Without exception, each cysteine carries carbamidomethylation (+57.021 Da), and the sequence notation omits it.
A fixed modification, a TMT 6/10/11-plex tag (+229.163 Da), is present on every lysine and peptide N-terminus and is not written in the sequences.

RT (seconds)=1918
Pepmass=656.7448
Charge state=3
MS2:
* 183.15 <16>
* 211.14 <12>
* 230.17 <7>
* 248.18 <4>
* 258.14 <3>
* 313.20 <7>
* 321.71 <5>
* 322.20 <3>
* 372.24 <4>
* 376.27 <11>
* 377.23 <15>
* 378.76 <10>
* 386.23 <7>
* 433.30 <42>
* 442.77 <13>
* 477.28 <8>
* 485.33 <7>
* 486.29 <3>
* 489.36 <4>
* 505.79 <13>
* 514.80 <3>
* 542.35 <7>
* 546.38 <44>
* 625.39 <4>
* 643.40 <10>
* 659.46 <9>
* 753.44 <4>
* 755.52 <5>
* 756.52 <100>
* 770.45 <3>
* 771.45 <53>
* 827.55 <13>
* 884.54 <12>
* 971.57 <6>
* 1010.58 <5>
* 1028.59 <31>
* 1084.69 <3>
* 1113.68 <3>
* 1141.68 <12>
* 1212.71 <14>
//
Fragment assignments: 376.27 is y1 +K | 433.30 is y2 +G | 546.38 is y3 +L | 659.46 is y4 +I | 756.52 is y5 +P | 378.76 is y5²⁺ | 827.55 is y6 +A | 1084.69 is y9 +SGL | 372.24 is b2 +AA | 485.33 is b3 +L | 542.35 is b4 +G | 643.40 is b5 +T | 771.45 is b6 +Q | 884.54 is b7 +I | 971.57 is b8 +S | 1028.59 is b9 +G | 1141.68 is b10 +L | 1212.71 is b11 +A | 625.39 is b5-H2O | 753.44 is b6-H2O | 1010.58 is b9-H2O | 1113.68 is a10 | 183.15 is internal PI-CO | 211.14 is internal PI | 258.14 is internal ISG | 230.17 is cleaved tag
Leading candidate: AALGTQISGLAPILGK
Match confidence: secure
Modified residues: only the fixed ones; Error: -3.0 ppm; Share of listed intensity explained: 83%; Bonds covered: 14 of 15

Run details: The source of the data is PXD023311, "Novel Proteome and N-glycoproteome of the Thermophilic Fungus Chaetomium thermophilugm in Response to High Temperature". Sample origin: Thermochaetoides thermophila. Sample details: strain: CGMCC 3.17990; material: mycelium; medium: CCM medium; time: 3 days growth; temperature: 30, 50 and 55 °C mixed in one TMT set; fraction: 18. Proteins were proteolysed with trypsin. Peptides were fragmented with HCD and the spectra were recorded on Q Exactive Plus.